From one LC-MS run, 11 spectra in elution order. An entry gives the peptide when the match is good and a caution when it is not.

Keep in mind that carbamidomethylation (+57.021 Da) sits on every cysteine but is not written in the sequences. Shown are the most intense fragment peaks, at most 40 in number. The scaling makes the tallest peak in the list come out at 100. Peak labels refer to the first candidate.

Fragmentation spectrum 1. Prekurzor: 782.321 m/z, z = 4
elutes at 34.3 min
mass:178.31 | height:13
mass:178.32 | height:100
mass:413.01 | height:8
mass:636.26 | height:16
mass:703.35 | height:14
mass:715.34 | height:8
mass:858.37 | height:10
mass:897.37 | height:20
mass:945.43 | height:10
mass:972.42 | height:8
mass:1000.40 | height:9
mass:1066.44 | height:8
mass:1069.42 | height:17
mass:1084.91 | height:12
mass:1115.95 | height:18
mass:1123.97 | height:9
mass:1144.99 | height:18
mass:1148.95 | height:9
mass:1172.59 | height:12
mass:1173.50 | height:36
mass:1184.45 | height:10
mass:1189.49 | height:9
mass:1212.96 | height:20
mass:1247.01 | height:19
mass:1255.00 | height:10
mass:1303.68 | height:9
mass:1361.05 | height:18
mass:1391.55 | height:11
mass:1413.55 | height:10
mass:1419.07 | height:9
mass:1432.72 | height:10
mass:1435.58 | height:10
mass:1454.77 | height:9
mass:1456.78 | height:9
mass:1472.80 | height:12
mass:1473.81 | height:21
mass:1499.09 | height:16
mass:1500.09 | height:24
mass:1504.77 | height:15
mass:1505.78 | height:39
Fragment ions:
636.26: c6
703.35: z6
897.37: c8
972.42: z16++
1066.44: y18++
1069.42: c10
1115.95: z19++
1123.97: y19++
1184.45: c11
1189.49: z20++
1212.96: c21++
1361.05: c24++
1413.55: c13
1419.07: z25++
1499.09: c26++
Best candidate: LCGACGNFDGDQTNDWHDSQEKPAM(ox)EK
Estimated confidence: strong, 90%
Runners-up: -
Modifications: oxidation on M25 | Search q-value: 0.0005

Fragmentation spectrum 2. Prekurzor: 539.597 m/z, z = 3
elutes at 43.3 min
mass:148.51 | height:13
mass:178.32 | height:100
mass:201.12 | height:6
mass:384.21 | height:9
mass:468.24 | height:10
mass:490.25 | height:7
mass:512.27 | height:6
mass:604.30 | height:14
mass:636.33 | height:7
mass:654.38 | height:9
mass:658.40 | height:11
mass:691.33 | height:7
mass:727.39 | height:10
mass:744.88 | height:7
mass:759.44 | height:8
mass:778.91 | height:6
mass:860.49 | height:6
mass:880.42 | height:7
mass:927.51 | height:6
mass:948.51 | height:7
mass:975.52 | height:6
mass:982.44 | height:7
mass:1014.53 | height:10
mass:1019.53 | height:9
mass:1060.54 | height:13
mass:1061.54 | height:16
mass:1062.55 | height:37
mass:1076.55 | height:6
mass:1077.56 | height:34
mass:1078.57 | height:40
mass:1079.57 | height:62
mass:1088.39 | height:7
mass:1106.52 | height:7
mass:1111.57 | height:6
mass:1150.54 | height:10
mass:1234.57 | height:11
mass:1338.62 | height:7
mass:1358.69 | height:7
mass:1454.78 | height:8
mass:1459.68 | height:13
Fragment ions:
384.21: z4
468.24: c4
512.27: z5
636.33: c6
880.42: c8
982.44: z9
1106.52: c10
1150.54: z11
1234.57: c11
1338.62: z13
1459.68: c14
Best candidate: YVTSAPM(ox)PEPQAPGR
Estimated confidence: very strong, 99%
Runners-up: -
Modifications: oxidation on M7 | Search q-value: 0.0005

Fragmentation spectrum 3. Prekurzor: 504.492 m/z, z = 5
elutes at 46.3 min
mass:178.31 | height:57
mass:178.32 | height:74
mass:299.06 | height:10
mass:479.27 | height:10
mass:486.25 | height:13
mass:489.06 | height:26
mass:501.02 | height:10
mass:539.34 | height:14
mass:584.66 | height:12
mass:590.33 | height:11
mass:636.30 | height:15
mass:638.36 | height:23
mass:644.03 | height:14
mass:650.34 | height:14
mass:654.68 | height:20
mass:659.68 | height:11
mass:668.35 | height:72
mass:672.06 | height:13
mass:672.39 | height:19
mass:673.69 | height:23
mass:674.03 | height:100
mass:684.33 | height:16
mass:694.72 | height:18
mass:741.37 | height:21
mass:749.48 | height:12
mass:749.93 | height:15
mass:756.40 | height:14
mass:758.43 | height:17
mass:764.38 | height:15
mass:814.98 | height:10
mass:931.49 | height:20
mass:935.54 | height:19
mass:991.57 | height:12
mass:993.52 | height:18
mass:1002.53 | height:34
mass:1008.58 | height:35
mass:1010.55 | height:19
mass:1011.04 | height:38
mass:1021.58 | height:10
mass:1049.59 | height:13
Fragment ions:
479.27: c4
584.66: b16+++
590.33: c16+++
638.36: z6
650.34: c6
694.72: c19+++
764.38: c7
935.54: z17++
Best candidate: VQHPNGNKEKNVPLPVIAELPPK
Estimated confidence: strong, 90%
Runners-up: -
Modifications: none | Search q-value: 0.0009

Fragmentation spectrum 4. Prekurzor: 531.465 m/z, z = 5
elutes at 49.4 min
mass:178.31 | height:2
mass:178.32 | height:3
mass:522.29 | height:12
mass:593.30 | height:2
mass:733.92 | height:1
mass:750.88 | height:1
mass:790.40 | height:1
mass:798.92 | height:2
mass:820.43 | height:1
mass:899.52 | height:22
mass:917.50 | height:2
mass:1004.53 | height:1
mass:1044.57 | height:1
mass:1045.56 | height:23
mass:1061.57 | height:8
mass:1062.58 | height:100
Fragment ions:
750.88: c12++
Best candidate: KYQKEEFCGLLSSPTGPLSSCHK
Estimated confidence: weak, 60%
Runners-up: something else - weak, 40%

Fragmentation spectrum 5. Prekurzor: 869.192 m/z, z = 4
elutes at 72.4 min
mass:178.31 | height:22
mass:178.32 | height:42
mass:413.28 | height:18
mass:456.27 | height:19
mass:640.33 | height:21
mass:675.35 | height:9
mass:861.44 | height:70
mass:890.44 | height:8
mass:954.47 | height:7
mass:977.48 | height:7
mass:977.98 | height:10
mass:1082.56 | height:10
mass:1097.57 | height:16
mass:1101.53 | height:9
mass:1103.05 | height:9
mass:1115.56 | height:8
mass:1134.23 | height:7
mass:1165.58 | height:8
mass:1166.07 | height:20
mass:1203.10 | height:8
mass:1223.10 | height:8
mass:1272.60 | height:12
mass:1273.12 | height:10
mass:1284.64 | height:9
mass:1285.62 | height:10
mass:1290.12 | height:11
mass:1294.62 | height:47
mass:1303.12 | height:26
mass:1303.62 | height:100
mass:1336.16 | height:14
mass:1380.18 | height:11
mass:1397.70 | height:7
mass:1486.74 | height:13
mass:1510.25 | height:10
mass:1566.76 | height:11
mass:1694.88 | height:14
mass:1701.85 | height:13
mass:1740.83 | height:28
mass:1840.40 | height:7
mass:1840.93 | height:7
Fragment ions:
456.27: c4
675.35: b12-NH3++
890.44: z15++
954.47: z16++
977.48: c17++
977.98: c17++ M+1
1101.53: c19++
1103.05: y19++
1115.56: c29+++
1134.23: z29+++
1165.58: c20++
1166.07: c20++ M+1
1336.16: c23++
1486.74: c26++
1510.25: z26++
1566.76: c27++
1694.88: c15-H
Best candidate: GQPREPQVYTLPPSQEEM(ox)TKNQVSLTCLVK
Estimated confidence: strong, 90%
Runners-up: -
Modifications: oxidation on M18 | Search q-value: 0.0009

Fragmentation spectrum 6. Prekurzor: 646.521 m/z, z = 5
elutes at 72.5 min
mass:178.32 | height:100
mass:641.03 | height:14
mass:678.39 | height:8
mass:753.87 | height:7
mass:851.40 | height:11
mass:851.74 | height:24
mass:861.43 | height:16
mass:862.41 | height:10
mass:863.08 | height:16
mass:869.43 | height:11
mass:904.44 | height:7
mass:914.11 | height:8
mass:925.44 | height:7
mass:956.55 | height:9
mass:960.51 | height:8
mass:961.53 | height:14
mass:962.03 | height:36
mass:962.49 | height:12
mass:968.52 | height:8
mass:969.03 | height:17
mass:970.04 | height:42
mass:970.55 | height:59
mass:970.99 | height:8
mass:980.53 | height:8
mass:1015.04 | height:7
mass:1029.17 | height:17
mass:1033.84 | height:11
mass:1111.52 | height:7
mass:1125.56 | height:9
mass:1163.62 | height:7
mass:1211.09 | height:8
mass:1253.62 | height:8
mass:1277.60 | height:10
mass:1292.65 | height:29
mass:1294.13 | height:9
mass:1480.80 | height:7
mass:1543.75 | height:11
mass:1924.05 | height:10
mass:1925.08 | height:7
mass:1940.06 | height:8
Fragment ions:
678.39: z6
851.40: c22+++
851.74: c22+++ M+1
869.43: y23+++
1033.84: c27+++
1111.52: c10
1125.56: z10
1253.62: z11
Best candidate: QQTQHAVEGDCDIHVLKQDGQFSVLFTK
Estimated confidence: weak, 60%
Runners-up: something else - weak, 40%

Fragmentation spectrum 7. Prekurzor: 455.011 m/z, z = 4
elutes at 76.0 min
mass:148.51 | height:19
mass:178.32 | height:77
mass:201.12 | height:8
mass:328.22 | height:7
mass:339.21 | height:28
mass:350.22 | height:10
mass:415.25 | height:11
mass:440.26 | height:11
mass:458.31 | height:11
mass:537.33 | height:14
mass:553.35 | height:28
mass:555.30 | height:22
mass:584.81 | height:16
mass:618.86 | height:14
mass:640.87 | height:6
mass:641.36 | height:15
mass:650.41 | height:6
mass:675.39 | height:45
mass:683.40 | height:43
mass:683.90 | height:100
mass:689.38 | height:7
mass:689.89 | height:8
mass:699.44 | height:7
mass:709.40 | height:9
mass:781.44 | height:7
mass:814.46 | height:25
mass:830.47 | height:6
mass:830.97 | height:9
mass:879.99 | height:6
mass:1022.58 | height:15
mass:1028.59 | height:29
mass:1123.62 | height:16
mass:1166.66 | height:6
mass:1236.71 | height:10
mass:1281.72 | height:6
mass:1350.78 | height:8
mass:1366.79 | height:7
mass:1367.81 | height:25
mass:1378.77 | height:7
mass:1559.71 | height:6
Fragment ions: -
Best candidate: no reliable match

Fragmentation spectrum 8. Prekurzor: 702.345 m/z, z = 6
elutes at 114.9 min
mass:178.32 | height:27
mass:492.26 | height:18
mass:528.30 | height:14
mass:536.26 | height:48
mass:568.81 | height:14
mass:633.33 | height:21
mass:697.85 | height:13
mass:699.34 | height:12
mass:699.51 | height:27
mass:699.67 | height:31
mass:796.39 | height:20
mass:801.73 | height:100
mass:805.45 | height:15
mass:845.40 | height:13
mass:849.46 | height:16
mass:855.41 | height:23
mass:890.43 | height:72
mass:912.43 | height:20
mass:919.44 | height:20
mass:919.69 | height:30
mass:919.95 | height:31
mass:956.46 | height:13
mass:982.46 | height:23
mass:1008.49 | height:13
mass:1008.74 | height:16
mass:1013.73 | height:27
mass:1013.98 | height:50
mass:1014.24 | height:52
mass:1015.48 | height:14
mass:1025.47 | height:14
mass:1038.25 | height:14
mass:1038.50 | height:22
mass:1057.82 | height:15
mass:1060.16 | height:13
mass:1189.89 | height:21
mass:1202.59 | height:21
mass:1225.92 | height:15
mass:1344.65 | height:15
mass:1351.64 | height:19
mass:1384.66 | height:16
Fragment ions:
528.30: y9++
536.26: c4
568.81: c10++
633.33: c11++
697.85: c12++
699.34: prec-H2O^6
699.51: prec-NH3^6
699.67: prec-NH3^6 M+1
796.39: z21+++
801.73: y21+++
849.46: c7
855.41: c14++
912.43: c15++
982.46: z25+++
1025.47: z26+++
1057.82: c27+++
Best candidate: YFAHSILTVSEEEWNTGETYTCVVAHEALPNRVTER
Estimated confidence: weak, 60%
Runners-up: something else - weak, 40%

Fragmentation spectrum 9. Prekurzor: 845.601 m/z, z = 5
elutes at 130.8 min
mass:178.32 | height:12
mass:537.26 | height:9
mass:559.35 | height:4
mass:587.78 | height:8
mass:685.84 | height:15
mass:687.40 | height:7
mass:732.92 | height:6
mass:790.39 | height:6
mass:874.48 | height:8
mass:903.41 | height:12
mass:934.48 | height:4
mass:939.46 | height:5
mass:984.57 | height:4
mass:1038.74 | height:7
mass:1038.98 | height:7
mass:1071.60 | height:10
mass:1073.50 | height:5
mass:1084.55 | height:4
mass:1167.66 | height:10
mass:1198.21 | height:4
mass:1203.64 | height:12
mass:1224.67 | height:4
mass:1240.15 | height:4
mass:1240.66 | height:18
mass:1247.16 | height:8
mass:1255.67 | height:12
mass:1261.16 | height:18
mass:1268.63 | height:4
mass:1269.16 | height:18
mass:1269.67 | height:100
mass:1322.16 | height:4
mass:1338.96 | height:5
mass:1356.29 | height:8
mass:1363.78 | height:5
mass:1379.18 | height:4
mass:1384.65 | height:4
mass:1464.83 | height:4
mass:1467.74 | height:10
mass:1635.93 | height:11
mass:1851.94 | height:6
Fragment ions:
934.48: z8
939.46: c8
1084.55: c18++
1356.29: c35+++
Best candidate: GHFLSGWHTIYLPDCRPLTVLCDM(ox)DTDGGGWTVFQR
Estimated confidence: weak, 60%
Runners-up: something else - weak, 40%

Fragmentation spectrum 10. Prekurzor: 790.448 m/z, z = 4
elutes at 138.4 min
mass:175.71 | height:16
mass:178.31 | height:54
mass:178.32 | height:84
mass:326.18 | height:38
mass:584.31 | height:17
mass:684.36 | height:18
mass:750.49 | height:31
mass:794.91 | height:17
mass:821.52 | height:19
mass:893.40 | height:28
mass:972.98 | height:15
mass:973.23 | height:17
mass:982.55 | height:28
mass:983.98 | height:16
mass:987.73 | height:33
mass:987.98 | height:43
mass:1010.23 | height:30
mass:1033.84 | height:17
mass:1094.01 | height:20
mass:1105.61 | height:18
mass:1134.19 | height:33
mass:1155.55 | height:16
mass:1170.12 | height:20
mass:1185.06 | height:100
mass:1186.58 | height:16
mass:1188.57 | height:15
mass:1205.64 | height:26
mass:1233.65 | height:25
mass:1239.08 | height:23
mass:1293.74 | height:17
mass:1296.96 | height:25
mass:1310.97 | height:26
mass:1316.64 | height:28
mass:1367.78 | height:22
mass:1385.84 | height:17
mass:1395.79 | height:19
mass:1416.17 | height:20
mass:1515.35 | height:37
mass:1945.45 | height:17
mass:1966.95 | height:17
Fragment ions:
750.49: c7
794.91: z14++
821.52: c8
893.40: z8
982.55: y27+++
1010.23: z28+++
1105.61: z20++
1134.19: c21++
1170.12: z21++
1205.64: z22++
1293.74: c24++
1385.84: c13
1395.79: c26++
Best candidate: NVPLPVIAELPPKVSVFVPPRDGFFGNPR
Estimated confidence: strong, 90%
Runners-up: -
Modifications: none | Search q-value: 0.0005

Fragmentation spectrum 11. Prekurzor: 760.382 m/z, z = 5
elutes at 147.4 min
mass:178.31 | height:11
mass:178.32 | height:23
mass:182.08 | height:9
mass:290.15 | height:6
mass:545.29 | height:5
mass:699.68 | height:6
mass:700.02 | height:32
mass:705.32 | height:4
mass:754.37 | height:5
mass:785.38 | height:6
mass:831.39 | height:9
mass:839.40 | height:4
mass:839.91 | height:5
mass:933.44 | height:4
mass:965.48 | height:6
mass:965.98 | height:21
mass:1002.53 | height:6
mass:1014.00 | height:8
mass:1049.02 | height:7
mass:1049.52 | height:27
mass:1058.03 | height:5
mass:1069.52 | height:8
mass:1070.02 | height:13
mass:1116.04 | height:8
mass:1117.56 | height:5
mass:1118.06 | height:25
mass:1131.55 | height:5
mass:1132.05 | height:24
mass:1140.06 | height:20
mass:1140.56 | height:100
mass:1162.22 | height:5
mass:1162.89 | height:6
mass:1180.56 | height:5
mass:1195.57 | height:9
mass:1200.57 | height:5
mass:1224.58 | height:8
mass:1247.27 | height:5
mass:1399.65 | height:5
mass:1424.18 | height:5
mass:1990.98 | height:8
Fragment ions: -
Best candidate: unassigned

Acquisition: Sample: Homo sapiens. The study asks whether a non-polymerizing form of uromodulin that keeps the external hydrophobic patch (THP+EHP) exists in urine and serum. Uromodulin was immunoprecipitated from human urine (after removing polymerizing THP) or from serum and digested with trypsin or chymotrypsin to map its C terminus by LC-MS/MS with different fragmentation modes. Immunoprecipitation with anti-THP+EHP antibody; urea denaturation, TCEP reduction, chloroacetamide alkylation, PNGase F deglycosylation, trypsin/LysC or chymotrypsin digestion, C18 cleanup; Orbitrap Fusion Lumos (CID or EThcD) or Exploris 480 with FAIMS. Conditions of this sample: method: Orbitrap Fusion Lumos, trypsin digest, EThcD. Enzymatic digestion was performed using trypsin. How were the ions fragmented? By EThcD.